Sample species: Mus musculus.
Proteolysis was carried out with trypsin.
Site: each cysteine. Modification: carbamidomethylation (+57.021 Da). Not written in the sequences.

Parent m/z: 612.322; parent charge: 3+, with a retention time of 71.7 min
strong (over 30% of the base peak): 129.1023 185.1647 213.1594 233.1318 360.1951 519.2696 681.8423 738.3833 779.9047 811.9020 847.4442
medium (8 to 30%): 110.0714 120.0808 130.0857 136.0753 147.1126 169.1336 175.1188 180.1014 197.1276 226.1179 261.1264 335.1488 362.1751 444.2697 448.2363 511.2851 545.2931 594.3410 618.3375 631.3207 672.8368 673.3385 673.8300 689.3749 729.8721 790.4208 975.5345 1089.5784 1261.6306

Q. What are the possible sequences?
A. VIM(+15.99)ITGDNKGTAVAICR
Estimated probability: 0.99
Close rivals: none

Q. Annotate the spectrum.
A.
| m/z | ion |
|---|---|
| 175.1188 | y1 |
| 335.1488 | y2 |
| 448.2363 | y3 |
| 519.2696 | y4 |
| 618.3375 | y5 |
| 689.3749 | y6 |
| 790.4208 | y7 |
| 847.4442 | y8 |
| 975.5345 | y9 |
| 1089.5784 | y10 |
| 545.2931 | y10++ |
| 1261.6306 | y12 |
| 631.3207 | y12++ |
| 681.8423 | y13++ |
| 738.3833 | y14++ |
| 811.9020 | y15++ |
| 213.1594 | b2 |
| 360.1951 | b3 |
| 672.8368 | y13-H2O++ |
| 729.8721 | y14-NH3++ |
| 779.9047 | y15-CH4SO++ |
| 185.1647 | a2 |
| 233.1318 | IM(+15.99)-CO internal |
| 261.1264 | IM(+15.99) internal |
| 362.1751 | M(+15.99)IT internal |
| 673.3385 | y13-H2O++ isotope |

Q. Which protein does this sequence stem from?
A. Sarcoplasmic/endoplasmic reticulum calcium ATPase 2 (Atp2a2, O55143), residues 620 to 636.

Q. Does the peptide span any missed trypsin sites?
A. The enzyme failed to cut after K9, giving a count of 1.

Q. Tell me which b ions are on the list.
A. b2 and b3.

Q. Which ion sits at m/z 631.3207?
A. m/z 631.3207 corresponds to y12++, i.e. the last 12 residues (GDNKGTAVAICR), charge 2+.